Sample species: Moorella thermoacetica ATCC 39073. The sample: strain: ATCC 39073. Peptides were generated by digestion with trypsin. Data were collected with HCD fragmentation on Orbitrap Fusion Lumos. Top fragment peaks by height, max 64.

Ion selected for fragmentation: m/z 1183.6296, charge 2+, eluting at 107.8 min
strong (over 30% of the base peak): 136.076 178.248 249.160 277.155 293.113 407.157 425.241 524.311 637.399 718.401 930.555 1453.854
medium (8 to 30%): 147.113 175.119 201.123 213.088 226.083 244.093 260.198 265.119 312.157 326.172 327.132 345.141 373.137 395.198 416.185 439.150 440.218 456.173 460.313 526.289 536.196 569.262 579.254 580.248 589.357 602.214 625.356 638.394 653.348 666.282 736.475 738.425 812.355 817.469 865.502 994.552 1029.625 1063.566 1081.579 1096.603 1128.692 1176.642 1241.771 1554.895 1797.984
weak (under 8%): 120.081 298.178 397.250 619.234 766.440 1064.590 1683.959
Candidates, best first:
  YIYENETPDIVVLVEESLIK: very high, 99%
Chemical formula: C109H172N22O36
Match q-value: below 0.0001
Observed mass: 2365.245 Da
Residues the ladder does not order: Y1-I2, P8-D9, S17-L18
Assigned peaks: 147.113 y1 +K, 260.198 y2 +I, 460.313 y4 +SL, 589.357 y5 +E, 718.401 y6 +E, 817.469 y7 +V, 930.555 y8 +L, 1029.625 y9 +V, 1128.692 y10 +V, 1241.771 y11 +I, 1453.854 y13 +PD, 1554.895 y14 +T, 1683.959 y15 +E, 1797.984 y16 +N, 277.155 b2 +YI, 440.218 b3 +Y, 569.262 b4 +E, 812.355 b6 +NE, 666.282 b5-NH3, 249.160 a2, 201.123 int SL, 213.088 int PD, 226.083 int EN-H2O, 244.093 int EN, 265.119 int YE-CO, 293.113 int YE, 326.172 int PDI, 327.132 int NET-H2O, 345.141 int NET, 373.137 int ENE, 407.157 int YEN, 425.241 int PDIV, 524.311 int PDIVV, 536.196 int YENE, 136.076 Y immonium